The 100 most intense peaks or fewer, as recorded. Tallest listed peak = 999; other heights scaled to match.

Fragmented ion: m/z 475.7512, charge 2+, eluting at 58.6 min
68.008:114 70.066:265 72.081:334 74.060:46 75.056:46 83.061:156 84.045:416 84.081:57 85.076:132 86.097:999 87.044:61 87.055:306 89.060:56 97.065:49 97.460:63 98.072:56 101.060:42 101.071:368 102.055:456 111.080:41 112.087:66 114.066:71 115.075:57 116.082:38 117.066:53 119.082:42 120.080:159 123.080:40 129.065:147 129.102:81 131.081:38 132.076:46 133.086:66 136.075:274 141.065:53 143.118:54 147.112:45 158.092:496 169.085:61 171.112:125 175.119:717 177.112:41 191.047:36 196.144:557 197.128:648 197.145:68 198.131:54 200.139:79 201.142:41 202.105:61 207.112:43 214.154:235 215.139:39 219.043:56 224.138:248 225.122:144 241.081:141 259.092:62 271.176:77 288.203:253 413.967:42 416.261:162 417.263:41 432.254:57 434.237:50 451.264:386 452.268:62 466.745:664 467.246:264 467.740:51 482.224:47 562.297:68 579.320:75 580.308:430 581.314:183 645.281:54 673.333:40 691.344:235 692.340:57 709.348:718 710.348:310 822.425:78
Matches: {"QLEEYIR": "99%"}
PTMs: none | Mass error: +1.0 ppm | Intensity explained: 62% | Bonds covered: 6 of 6 | Measured neutral mass: 949.488 Da | Stretches of unproven order: none
Fragment ions: 84.045: immonium E-H2O; 86.097: immonium L/I; 101.071: a1; 102.055: immonium E; 112.087: immonium R-NH3; 136.075: immonium Y; 158.092: y1-NH3; 175.119: y1; 214.154: a2; 224.138: b2-H2O; 225.122: b2-NH3; 241.081: internal EE-H2O; 259.092: internal EE; 271.176: y2-NH3; 288.203: y2; 434.237: y3-NH3; 451.264: y3; 452.268: y3+i; 466.745: parent-H2O^2; 467.246: parent-H2O^2+i; 482.224: b4-H2O; 562.297: y4-H2O; 580.308: y4; 581.314: y4+i; 645.281: b5-H2O; 691.344: y5-H2O; 709.348: y5; 710.348: y5+i; 822.425: y6

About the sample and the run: Sample: Chlamydomonas reinhardtii. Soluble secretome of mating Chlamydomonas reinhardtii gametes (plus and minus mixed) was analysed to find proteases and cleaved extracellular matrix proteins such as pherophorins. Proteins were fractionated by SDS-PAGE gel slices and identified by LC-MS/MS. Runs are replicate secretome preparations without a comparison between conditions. Recorded for this sample: material: soluble secretome of mating gametes; extract: SDS-PAGE gel slice, tryptic digest. The protease here was trypsin. For these measurements the instrument was Orbitrap Fusion.